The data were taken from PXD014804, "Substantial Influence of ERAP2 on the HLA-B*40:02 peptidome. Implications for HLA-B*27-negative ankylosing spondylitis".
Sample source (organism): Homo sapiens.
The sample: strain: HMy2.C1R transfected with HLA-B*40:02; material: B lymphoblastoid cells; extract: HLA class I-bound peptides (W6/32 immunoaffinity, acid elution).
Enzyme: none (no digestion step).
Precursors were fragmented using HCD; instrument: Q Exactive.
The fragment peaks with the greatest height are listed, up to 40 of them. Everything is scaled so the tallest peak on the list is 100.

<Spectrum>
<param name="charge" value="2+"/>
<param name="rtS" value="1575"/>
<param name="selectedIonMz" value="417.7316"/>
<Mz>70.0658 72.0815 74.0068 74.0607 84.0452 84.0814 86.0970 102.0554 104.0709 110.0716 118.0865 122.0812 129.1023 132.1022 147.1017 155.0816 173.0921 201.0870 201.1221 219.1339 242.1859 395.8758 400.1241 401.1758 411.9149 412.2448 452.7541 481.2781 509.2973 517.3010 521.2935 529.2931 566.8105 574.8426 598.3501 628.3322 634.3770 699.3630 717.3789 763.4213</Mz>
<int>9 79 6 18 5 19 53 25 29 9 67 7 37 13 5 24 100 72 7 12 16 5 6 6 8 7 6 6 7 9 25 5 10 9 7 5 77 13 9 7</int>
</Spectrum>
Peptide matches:
1. AELKSSTV (high)
2. AELSKTSV (very low)
Mods: none
Molecular formula: C35H63N9O14
Calculated monoisotopic mass: 833.4494 Da
Mass error: -1.0 ppm
Share of listed intensity explained: 73%
Backbone bonds with an ion: 6 of 7
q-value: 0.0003
Residues whose order the peaks leave open: K4-S5
Peak labels for the leading candidate: y1+ 118.09, y2+ 219.13, y5+ 521.29, y6+ 634.38, y7+ 763.42, b2+ 201.09, b5+ 529.29, b7+ 717.38, y2-H2O+ 201.12, b7-H2O+ 699.36, a2+ 173.09, internal LK 242.19, immonium V 72.08, immonium T 74.06, immonium E-H2O 84.05, immonium K-NH3 84.08, immonium L/I 86.10, immonium E 102.06